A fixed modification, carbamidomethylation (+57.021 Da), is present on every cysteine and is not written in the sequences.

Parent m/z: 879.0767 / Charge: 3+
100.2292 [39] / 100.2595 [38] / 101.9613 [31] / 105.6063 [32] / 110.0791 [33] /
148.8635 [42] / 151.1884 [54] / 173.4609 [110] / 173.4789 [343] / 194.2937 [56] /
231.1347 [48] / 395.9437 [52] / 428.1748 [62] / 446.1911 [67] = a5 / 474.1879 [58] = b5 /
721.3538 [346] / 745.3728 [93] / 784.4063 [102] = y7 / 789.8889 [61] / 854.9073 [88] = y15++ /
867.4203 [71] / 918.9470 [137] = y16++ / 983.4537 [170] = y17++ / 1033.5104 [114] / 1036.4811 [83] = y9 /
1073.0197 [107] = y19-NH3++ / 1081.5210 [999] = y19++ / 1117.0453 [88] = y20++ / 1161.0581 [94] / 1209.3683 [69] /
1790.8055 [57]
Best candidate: GEESAPVEQMNQLSVHDGQVHTSR
Estimated probability: 90%
PTMs: none | Formula: C107H171N35O41S | Precursor mass error: -0.4 ppm | Bonds covered: 7 of 23 | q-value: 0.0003 | Species: Schizosaccharomyces japonicus | Measured neutral mass: 2634.208 Da

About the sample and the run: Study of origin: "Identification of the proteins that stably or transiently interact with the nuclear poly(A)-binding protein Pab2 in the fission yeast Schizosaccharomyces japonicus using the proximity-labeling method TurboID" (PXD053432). Material from Schizosaccharomyces japonicus was analysed. Sample details: material: vegetative cells; genotype: Pab2-TurboID fusion; treatment: bait: Pab2-TurboID proximity labeling; extract: streptavidin enrichment of biotinylated proteins. The protease here was trypsin. Run on Orbitrap Fusion, fragmented with HCD.